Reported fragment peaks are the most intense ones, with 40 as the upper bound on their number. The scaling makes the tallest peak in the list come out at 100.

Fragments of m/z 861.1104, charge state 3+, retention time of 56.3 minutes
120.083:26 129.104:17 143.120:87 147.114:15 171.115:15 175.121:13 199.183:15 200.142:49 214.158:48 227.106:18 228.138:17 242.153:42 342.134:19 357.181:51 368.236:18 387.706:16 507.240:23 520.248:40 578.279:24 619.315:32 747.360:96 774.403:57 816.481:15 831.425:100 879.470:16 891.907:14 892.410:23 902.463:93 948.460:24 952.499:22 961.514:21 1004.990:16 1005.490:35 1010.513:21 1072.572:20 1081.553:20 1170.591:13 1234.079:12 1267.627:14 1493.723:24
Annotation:
  175.121 y1+
  507.240 y5+
  578.279 y6+
  774.403 y8+
  387.706 y8++
  831.425 y9+
  902.463 y10+
  1072.572 y12+
  1170.591 y23++
  171.115 b1+
  242.153 b2+
  357.181 b3+
  520.248 b4+
  619.315 b5+
  143.120 a1+
  214.158 a2+
  228.138 int(VAG)
  120.083 imm(F)
Proposed sequence: [Carbamidomethyl]-IADYVFKPNAEGFGIAGPVAGMSGR [0.90]
Modified residues: carbamidomethylation on the N-terminus | Formula: C116H177N31O34S | Intensity explained: 58% | Cleavages seen: 12 of 24 | Protein match: Aldehyde-alcohol dehydrogenase (adhE, A0AB35G039) | Protein's organism: Leuconostoc gelidum

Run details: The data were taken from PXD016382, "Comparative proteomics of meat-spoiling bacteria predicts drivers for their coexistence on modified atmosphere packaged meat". Conditions of this sample: material: bacterial cells; medium: meat simulation medium; time: exponential growth phase. Digestion protease: trypsin. Acquisition: HCD on Q Exactive HF-X.